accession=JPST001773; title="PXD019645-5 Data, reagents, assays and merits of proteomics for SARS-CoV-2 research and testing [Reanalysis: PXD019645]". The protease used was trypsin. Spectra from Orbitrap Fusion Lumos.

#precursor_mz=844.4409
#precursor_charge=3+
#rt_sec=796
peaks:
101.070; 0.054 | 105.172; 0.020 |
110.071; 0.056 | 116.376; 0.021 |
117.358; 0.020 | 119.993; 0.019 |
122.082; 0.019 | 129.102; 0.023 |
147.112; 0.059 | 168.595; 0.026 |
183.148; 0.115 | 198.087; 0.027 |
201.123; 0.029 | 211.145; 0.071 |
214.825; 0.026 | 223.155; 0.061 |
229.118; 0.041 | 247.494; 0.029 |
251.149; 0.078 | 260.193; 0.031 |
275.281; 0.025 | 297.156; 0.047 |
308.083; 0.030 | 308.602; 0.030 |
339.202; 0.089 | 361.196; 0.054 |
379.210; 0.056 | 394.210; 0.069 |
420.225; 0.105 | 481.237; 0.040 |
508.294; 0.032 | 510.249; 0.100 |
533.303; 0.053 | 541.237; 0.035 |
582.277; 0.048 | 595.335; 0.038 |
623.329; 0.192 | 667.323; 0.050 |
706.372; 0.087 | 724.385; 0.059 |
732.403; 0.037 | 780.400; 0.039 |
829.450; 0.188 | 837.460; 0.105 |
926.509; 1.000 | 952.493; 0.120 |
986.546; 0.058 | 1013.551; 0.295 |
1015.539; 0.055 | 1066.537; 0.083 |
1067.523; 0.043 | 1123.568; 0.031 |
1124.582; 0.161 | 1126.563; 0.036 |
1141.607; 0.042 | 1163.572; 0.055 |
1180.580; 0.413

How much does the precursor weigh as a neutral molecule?
Computed: 2530.301 Da. Method: (m/z − 1.00728) × 3.

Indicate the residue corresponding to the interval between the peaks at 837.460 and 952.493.
Here the gap is 115.033, a match for aspartate (D) with its residue mass of 115.027.

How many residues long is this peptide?
The peptide is 22 residues long.

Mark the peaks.
mz,ion
147.112,y1 +K
260.193,y2 +I
420.225,y3 +C(cam)
533.303,y4 +I
732.403,y6 +AQ
829.450,y7 +P
926.509,y8 +P
1013.551,y9 +S
1141.607,y10 +Q
251.149,b2 +HL
379.210,b3 +Q
510.249,b4 +M
623.329,b5 +I
724.385,b6 +T
837.460,b7 +L
952.493,b8 +D
1066.537,b9 +N
1180.580,b10 +N
129.102,y1-H2O
1124.582,y10-NH3
361.196,b3-H2O
706.372,b6-H2O
1163.572,b10-NH3
582.277,b10-NH3++
223.155,a2
595.335,a5
183.148,int. PL-CO
201.123,int. LD-CO
211.145,int. PL
229.118,int. LD
297.156,int. PAQ
339.202,int. PLQ
394.210,int. PPAQ
667.323,int. PPAQIC(cam)
101.070,imm Q
110.071,imm H

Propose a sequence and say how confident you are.
HLQMITLDNNPLQSPPAQIC(cam)IK, 99%

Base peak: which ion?
m/z: 926.509 | Ion: y8 | Description: the last 8 residues (PPAQICIK), charge 1+

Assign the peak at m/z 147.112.
The peak at m/z 147.112 belongs to y1, i.e. the last residue (K), charge 1+.

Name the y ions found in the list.
y1, y2, y3, y4, y6, y7, y8, y9 and y10.

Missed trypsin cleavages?
No.